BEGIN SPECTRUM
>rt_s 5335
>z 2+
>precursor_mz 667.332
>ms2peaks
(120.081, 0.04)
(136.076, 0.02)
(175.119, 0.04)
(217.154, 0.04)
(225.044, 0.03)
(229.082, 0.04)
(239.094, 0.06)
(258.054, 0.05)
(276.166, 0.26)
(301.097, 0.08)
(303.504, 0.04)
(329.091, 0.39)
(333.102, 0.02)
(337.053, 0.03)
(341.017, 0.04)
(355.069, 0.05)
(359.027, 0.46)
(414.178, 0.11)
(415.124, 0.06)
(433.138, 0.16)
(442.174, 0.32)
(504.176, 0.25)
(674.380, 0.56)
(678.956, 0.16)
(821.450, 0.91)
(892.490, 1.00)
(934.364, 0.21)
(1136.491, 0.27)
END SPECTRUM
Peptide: C(cam)N(-nh3)ALAFGLIDTR [favoured, 75%]
Peaks accounted for: 120.081: immonium F; 175.119: y1; 258.054: b2; 276.166: y2; 301.097: a3; 329.091: b3; 414.178: a4; 442.174: b4; 674.380: y6; 821.450: y7; 892.490: y8

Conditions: The biological source of the sample is Chlamydomonas reinhardtii. Digestion protease: trypsin. Spectrometer: Q Exactive HF.